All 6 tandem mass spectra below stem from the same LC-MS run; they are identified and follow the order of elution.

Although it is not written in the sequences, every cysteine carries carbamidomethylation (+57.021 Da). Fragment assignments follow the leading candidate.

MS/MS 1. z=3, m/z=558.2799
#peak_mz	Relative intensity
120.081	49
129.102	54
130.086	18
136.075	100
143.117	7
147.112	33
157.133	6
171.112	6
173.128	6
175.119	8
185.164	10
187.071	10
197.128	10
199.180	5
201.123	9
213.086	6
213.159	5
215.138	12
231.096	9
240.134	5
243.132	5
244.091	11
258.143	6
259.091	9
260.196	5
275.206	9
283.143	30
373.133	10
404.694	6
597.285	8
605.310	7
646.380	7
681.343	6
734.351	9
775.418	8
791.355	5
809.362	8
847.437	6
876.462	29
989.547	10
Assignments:
136.075 imm. Y
129.102 y1-H2O
120.081 imm. F
147.112 y1
283.143 a2
876.462 y7
130.086 y1-NH3
215.138 int. IT
244.091 int. GGE
989.547 y8
373.133 int. GGEE
197.128 int. IT-H2O
187.071 int. GE
231.096 int. TE
275.206 y2
259.091 int. EE
775.418 y6
646.380 y5
681.343 y12++
213.086 int. TE-H2O
243.132 int. EI
Rank 1: YFGGEEITEEEIKK picked at isotope +1 - probable, 90%

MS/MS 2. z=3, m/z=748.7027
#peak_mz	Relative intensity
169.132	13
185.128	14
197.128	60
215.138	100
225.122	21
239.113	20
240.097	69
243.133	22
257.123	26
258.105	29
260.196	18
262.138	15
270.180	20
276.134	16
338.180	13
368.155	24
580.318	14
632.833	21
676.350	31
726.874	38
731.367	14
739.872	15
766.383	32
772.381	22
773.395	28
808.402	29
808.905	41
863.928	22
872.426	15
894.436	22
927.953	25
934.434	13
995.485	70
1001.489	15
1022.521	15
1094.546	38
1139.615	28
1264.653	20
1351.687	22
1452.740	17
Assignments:
215.138 a2
995.485 y8
240.097 int. EQ-H2O
808.905 y14++ isotope
1094.546 y9
726.874 y13++
766.383 y6
676.350 y12++
258.105 int. EQ
808.402 y14++
257.123 int. QQ
927.953 y16-NH3++
863.928 y15-NH3++
894.436 y7
1351.687 y12
243.133 b2
225.122 b2-H2O
632.833 y11++
270.180 int. GLV
1264.653 y11
1452.740 y13
872.426 y15++
580.318 y4
Rank 1: EIEQQYTSGLVTQGERYNK picked at isotope +1 - confident, 98%

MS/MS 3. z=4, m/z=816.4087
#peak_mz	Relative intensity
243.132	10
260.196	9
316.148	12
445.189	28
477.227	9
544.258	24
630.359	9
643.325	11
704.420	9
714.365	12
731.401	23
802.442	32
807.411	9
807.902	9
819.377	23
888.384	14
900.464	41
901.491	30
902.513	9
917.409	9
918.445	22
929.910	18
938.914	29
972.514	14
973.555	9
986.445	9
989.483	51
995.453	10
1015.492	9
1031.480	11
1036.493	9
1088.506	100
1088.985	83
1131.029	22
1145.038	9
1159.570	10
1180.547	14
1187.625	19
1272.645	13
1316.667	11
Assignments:
1088.506 b21++
802.442 y8
938.914 b18++
445.189 int. DDTI
731.401 y7
929.910 b18-H2O++
888.384 b17++
1180.547 b23++
714.365 y7-NH3
995.453 b19++
260.196 y2
1145.038 b22++
986.445 b19-H2O++
630.359 y6
Rank 1: AGYTAVVSHRSGETEDDTIADIAVATNAGQIK picked at isotope +2 - probable, 90%

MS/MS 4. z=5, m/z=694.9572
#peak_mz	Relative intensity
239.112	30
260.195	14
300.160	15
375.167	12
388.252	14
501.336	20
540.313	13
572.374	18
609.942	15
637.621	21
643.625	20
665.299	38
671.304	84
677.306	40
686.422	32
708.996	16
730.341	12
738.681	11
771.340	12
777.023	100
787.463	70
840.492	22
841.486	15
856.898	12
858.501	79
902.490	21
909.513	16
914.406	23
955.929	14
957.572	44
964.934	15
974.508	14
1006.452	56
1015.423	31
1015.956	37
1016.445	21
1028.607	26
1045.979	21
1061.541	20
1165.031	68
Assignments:
777.023 b22+++
858.501 y8
787.463 y7
1165.031 b22++
1006.452 b19-H2O++
957.572 y9
677.306 b19+++
686.422 y6
239.112 b2
1028.607 y10
914.406 b17++
840.492 y8-H2O
643.625 b18+++
501.336 y4
572.374 y5
609.942 b17+++
964.934 b18++
260.195 y2
388.252 y3
955.929 b18-H2O++
730.341 b7
856.898 b16++
738.681 b21+++
Rank 1: THGYTAVVSHRSGETEDTTIADIAVATNALQIK picked at isotope +1 - confident, 99%

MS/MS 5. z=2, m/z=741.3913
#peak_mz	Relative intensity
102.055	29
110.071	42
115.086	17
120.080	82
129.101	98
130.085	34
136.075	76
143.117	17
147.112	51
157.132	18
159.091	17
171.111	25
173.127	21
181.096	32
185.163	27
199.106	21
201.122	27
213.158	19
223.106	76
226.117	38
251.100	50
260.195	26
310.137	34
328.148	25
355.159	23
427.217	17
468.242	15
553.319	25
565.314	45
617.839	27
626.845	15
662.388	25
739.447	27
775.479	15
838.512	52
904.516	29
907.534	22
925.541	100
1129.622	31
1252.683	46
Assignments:
129.101 y1-H2O
223.106 a2
136.075 imm. Y
147.112 y1
251.100 b2
565.314 y10++
130.085 y1-NH3
1129.622 y10
904.516 y8
102.055 imm. E
260.195 y2
662.388 y6
355.159 int. PQE
775.479 y7
468.242 int. PQEI
Rank 1: SYTPQEISAMILK picked at isotope +1 - confident, 99%

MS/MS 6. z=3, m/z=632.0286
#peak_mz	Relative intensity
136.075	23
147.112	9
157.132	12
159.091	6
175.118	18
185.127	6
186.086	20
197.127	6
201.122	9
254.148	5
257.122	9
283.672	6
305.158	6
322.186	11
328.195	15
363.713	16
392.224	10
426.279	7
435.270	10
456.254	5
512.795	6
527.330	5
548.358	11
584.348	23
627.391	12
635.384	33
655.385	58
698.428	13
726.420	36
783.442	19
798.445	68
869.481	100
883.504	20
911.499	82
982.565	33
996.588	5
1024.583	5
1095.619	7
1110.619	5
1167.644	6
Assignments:
869.481 y7
911.499 b10
798.445 y6
655.385 b7
726.420 b8
982.565 y8
635.384 y5
136.075 imm. Y
584.348 b6
883.504 a10
186.086 int. GQ
783.442 b9
175.118 y1
363.713 b8++
328.195 b7++
698.428 a8
157.132 int. IA-CO
627.391 a7
322.186 y2
392.224 b9++
435.270 y3
201.122 int. VT
257.122 int. AGQ
426.279 b4
1095.619 b12
512.795 b11++
1167.644 y10
185.127 int. IA
283.672 b6-H2O++
305.158 y2-NH3
456.254 b10++
996.588 a11
1024.583 b11
1110.619 y9
527.330 b5
Rank 1: RVAVTGAAGQIAYSLLFR picked at isotope +1 - confident, 99%

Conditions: Digest: trypsin. Tandem mass spectra were obtained on Q Exactive Plus by means of HCD fragmentation.